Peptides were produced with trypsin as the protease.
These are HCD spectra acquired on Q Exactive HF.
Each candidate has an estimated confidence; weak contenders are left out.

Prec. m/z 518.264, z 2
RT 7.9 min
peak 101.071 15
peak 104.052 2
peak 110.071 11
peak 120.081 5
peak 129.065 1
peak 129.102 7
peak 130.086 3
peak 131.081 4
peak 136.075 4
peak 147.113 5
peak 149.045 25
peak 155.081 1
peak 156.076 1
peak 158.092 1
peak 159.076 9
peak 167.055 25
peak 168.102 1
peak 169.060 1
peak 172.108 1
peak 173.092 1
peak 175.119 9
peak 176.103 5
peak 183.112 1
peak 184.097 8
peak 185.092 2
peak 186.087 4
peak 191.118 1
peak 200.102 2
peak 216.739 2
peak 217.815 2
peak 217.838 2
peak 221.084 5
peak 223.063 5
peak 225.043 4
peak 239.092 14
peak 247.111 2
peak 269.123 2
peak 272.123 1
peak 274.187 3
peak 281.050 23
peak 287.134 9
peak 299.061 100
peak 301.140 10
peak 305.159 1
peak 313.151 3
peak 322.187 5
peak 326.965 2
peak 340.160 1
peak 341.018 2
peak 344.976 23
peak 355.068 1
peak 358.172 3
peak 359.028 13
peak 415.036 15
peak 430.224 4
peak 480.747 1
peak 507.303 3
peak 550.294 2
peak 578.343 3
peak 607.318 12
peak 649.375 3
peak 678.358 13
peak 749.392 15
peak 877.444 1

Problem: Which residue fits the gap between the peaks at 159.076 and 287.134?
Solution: The peaks are 128.058 apart, matching glutamine (Q) with residue mass 128.059.

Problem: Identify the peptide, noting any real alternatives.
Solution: TGQAAGK[Succinyl]FR
Conf.: 0.90
Close rivals: -

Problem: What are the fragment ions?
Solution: 101.071 Imm-Q, 120.081 Imm-F, 131.081 a2, 158.092 y1-NH3, 159.076 b2, 175.119 y1, 269.123 b3-H2O, 287.134 b3, 305.159 y2-NH3, 322.187 y2, 340.160 b4-H2O, 358.172 b4, 550.294 y3, 607.318 y4, 678.358 y5, 749.392 y6, 877.444 y7

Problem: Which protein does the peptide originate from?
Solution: Iron-sulfur cluster assembly factor IBA57, mitochondrial (Iba57, Q8CAK1), residues 305 to 313.

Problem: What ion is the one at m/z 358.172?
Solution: You are looking at b4 at m/z 358.172, which corresponds to the first 4 residues (TGQA), charge 1+.

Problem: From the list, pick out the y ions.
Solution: y1, y2, y3, y4, y5, y6 and y7.

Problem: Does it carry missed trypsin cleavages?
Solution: No missed cleavages.